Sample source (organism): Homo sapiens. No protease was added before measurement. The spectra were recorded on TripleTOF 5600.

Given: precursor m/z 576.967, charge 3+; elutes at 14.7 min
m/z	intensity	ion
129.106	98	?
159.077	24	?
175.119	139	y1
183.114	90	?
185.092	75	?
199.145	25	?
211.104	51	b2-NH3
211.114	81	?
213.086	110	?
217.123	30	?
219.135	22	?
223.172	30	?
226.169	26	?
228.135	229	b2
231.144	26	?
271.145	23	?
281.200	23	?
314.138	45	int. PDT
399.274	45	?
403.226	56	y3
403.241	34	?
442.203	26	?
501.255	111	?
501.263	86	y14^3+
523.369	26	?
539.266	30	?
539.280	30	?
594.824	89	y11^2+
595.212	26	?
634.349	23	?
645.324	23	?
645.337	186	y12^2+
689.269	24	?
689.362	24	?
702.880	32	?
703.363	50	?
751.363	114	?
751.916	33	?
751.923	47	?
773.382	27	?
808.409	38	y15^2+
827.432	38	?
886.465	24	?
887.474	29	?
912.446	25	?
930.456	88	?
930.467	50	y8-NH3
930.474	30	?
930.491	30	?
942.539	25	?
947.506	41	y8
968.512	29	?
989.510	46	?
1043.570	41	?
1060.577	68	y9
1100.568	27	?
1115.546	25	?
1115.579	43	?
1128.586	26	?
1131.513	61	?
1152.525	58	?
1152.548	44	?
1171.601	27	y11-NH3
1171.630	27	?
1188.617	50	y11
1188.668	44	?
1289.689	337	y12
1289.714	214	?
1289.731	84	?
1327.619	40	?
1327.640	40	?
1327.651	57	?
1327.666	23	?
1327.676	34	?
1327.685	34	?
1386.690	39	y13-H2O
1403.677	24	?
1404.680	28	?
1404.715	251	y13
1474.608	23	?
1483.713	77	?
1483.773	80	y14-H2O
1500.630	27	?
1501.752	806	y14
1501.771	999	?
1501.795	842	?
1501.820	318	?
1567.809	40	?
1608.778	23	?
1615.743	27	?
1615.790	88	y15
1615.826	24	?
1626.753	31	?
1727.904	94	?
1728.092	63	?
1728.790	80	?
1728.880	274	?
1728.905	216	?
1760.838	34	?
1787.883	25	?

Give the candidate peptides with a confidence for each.
  INPDTGAISTRAELDR (99%)